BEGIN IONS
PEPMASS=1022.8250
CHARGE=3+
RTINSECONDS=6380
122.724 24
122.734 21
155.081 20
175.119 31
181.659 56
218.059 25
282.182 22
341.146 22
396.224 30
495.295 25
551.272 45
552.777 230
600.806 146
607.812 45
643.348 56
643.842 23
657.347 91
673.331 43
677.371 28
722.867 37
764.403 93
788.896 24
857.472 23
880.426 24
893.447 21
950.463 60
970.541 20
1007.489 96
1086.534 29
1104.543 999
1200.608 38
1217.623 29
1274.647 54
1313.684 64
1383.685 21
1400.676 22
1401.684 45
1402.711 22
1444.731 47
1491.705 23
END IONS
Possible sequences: {"VPALNPHQIDDLMMGC(cam)GLPGGESGFNIAR": "high, 99%"}
Mods: carbamidomethylation on C16
Chemical formula: C131H208N38O41S3
Theoretical neutral mass: 3065.4521 Da
Explained intensity: 83%
Bonds covered: 16 of 28
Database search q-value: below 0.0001
From protein: Probable beta-ketoacyl CoA thiolase FadA3 (fadA3, O53422)
Residues: 42-70
Residues whose order the peaks leave open: V1-N5, P6-Q8, G15-C16, G24-A28
Peak annotations:
int(PG)	155.081
y1	175.119
int(GC(cam))	218.059
int(PAL)	282.182
int(PGGE)	341.146
int(PALN)	396.224
b5	495.295
y11++	552.777
b11++	600.806
b12++	657.347
y6	677.371
b13++	722.867
y7	764.403
b8	857.472
y8	893.447
y9	950.463
b9	970.541
y10	1007.489
y11-H2O	1086.534
y11	1104.543
b11	1200.608
y12	1217.623
y13	1274.647
b12	1313.684
b13	1444.731
y15	1491.705

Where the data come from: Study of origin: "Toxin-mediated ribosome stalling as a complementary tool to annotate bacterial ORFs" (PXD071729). The sample under study is from Mycobacterium tuberculosis H37Rv. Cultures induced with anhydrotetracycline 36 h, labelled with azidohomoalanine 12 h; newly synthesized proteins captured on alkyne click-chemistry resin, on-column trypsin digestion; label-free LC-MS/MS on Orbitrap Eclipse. Peptides were produced with trypsin as the protease. The instrument used was Orbitrap Eclipse.